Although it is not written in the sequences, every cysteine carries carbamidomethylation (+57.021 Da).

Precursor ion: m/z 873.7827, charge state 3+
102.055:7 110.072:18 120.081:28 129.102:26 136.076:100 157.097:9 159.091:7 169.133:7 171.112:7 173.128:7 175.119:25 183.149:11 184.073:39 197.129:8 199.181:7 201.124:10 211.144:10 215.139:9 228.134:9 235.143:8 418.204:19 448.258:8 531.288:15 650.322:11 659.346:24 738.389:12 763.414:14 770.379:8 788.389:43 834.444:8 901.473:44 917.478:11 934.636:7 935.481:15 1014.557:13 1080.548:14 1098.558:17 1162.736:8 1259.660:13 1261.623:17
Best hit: GVADAVHIATYYVGSTLLEQLNER (prob. 0.99)
Chemical formula: C116H183N31O38 | Theoretical neutral mass: 2618.3340 Da | Taxon: Neurospora crassa | Observed mass: 2618.326 Da | Order not fixed by the main ion series: G1-V2, D4-H7, T10-Y11, G14-T16, N22-E23
Labelled peaks: 175.119 y1, 418.204 y3, 531.288 y4, 659.346 y5, 788.389 y6, 901.473 y7, 1014.557 y8, 1259.660 y11, 157.097 b2, 228.134 b3, 650.322 b7, 763.414 b8, 834.444 b9, 1098.558 b11, 1261.623 b12, 770.379 y6-H2O, 917.478 b10-H2O, 1080.548 b11-H2O, 129.102 a2, 171.112 internal VA, 197.129 internal TL-H2O, 215.139 internal TL, 102.055 imm(E), 110.072 imm(H), 136.076 imm(Y)

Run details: The sample originates from Neurospora crassa. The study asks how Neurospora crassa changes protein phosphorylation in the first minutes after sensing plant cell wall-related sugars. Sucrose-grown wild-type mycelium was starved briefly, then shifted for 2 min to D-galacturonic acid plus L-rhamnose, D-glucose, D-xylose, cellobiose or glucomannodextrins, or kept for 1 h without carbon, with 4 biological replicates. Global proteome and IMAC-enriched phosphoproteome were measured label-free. Conditions of this sample: strain: FGSC 2489; genotype: wild type; medium: Vogel's salts, pre-grown on 2% sucrose; treatment: glucomannodextrins; dose: 2 mM; time: 2 minute. Digestion was done with trypsin. The mass spectrometer used for acquisition was Q Exactive.